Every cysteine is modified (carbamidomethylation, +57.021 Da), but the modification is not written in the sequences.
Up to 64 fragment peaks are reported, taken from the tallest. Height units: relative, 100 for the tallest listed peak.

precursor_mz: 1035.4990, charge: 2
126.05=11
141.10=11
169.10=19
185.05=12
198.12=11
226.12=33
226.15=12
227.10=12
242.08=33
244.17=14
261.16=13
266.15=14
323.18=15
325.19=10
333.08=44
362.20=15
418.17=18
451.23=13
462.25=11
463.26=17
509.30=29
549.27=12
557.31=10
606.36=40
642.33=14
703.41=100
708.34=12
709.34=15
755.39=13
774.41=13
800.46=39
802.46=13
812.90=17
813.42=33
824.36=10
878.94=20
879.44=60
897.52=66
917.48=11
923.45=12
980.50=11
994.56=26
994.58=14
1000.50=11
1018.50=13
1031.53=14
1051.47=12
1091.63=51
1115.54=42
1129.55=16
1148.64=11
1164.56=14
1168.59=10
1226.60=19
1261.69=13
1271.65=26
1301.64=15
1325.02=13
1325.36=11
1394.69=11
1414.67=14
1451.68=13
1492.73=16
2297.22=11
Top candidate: DCGIPLNHLQVDGGMTTNK, fairly high, 90%
Elemental formula: C85H140N26O30S2
Calculated monoisotopic mass: 2068.9670 Da
Error: +7.9 ppm
Intensity explained: 11%
Precursor neutral mass: 2068.983 Da
Order not shown by the fragments: D1-G3, P5-L6, N7-D12, G13-M15, N18-K19
Matched peaks: 261.16: y2, 333.08: b3, 362.20: y3, 463.26: y4, 708.34: y7, 755.39: y14-H2O^2+, 812.90: y15^2+, 1414.67: y13

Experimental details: Sample: Sus scrofa domesticus. Conditions of this sample: material: spermatozoa. Enzymatic digestion was performed using trypsin. Spectra were acquired on TripleTOF 5600.